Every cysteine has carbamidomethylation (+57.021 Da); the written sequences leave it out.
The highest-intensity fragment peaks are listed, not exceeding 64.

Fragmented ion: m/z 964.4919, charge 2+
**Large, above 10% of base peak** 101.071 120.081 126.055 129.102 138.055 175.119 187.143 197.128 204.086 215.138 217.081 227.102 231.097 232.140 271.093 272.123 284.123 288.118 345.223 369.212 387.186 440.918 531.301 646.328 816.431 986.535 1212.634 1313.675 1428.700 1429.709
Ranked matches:
1. ITEGVDTPEGLAVDWIGR: 0.99
Elemental formula: C85H134N22O29; Error: +0.3 ppm; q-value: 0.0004; From protein: Pro-epidermal growth factor (Egf, P07522); Location: 552-569; Protein's organism: Rattus norvegicus; Residues whose order the peaks leave open: I1-T2, E3-V5, P8-E9, G10-L11, A12-V13
Marked peaks:
175.119: y1
187.143: a2
197.128: b2-H2O
215.138: b2
217.081: internal-DT
227.102: internal-PE
231.097: internal-TE
232.140: y2
272.123: internal-GVD
284.123: internal-PEG
288.118: internal-TEG
345.223: y3
387.186: internal-TEGV
531.301: y4
646.328: y5
816.431: y7
986.535: y9
1212.634: y11
1313.675: y12
1428.700: y13
1429.709: y13 M+1

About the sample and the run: Species of origin: Rattus norvegicus. Scent marks, urine or clitoral gland extracts diluted in 25 mM ammonium bicarbonate, in-solution trypsin digestion; nanoLC C18 (50 cm) 3-40% acetonitrile gradient, Q Exactive or Q Exactive HF, DDA top-10 HCD, label-free quantification. Conditions of this sample: method: nanoLC-MS/MS, data-dependent acquisition, label-free. Proteins were cut into peptides with trypsin.